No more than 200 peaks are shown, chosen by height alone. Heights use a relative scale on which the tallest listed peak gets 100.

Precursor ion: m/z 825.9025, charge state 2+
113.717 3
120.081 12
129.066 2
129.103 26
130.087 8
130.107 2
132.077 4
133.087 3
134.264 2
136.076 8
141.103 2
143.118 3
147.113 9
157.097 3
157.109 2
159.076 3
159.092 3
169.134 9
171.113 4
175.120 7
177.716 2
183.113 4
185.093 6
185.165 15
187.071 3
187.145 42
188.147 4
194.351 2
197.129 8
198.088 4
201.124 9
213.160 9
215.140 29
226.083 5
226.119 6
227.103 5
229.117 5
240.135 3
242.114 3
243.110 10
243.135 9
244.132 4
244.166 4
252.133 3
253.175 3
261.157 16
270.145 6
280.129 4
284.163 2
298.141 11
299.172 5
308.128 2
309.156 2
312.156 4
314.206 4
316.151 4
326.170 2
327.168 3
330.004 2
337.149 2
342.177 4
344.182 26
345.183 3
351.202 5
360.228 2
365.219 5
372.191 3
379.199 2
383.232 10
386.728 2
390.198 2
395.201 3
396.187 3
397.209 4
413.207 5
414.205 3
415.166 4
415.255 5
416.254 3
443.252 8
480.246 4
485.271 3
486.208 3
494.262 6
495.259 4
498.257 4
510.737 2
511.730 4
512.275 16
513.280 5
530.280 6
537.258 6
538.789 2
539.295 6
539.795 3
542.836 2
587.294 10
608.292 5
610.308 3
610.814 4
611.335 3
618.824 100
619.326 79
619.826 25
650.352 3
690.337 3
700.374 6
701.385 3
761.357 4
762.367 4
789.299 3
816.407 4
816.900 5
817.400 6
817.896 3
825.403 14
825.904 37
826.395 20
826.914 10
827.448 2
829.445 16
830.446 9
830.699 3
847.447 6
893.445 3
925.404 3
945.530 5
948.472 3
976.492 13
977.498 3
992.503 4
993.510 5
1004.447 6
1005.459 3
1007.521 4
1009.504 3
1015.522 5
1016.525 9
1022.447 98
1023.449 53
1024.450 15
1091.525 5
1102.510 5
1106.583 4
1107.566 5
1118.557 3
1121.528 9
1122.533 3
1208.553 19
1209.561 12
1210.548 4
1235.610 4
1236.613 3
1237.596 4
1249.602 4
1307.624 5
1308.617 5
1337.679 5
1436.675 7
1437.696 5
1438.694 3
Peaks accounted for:
- 129.103: y1-H2O
- 130.087: y1-NH3
- 130.107: y1-H2O iso1
- 147.113: y1
- 187.145: a2
- 188.147: a2 iso1
- 197.129: b2-H2O
- 215.140: b2
- 284.163: int(SVP)
- 298.141: int(EVS-H2O)
- 316.151: int(EVS)
- 326.170: b3-H2O
- 344.182: b3
- 345.183: b3 iso1
- 383.232: int(VSVP)
- 415.166: int(PGME)
- 415.255: a4
- 416.254: a4 iso1
- 443.252: b4
- 486.208: int(PGMEA)
- 511.730: y10^2
- 512.275: b5-H2O
- 513.280: b5-H2O iso1
- 530.280: b5
- 537.258: y5
- 608.292: y6
- 611.335: b6-H2O
- 816.900: precursor-H2O^2
- 817.400: precursor-NH3^2
- 817.896: precursor-NH3^2 iso1
- 825.904: precursor^2
- 925.404: y9
- 1004.447: y10-H2O
- 1005.459: y10-H2O iso1
- 1022.447: y10
- 1023.449: y10 iso1
- 1024.450: y10 iso2
- 1121.528: y11
- 1122.533: y11 iso1
- 1208.553: y12
- 1209.561: y12 iso1
- 1307.624: y13
- 1308.617: y13 iso1
- 1436.675: y14
Top hit: TIEVSVPGMEASESSK (very strong)
Precursor error: +5.2 ppm | Share of listed intensity explained: 42% | Taxon: Mus musculus | Order taken from the database: T1-I2, G8-E10, S12-S15

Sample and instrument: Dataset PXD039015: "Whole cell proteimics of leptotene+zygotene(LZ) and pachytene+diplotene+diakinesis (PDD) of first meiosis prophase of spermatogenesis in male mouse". The sample derives from Mus musculus. The proteins underwent trypsin digestion. Mass spectrometer: Q Exactive Plus. Fragmentation method: HCD.